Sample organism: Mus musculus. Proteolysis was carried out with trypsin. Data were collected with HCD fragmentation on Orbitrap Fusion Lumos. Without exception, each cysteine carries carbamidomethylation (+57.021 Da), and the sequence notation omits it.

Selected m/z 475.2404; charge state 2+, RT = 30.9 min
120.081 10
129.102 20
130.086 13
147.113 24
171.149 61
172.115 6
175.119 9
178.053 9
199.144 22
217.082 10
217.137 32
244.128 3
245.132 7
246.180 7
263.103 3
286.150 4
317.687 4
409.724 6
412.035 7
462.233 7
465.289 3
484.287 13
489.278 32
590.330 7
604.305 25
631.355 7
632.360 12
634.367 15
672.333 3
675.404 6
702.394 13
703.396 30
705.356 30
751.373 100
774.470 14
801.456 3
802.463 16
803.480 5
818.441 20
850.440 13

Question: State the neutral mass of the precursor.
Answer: The m/z less the proton mass (1.00728), all multiplied by 2, is 948.466 Da.

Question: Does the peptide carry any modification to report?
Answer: Negative.

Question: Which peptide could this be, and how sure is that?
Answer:
  MLDKWEK	fairly confident, 90%

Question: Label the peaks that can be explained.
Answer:
217.137  a(2)
705.356  y(5)
147.113  y(1)
818.441  y(6)
129.102  y(1)-H2O
130.086  y(1)-NH3
462.233  y(3)
590.330  y(4)
245.132  b(2)
409.724  y(6)^2+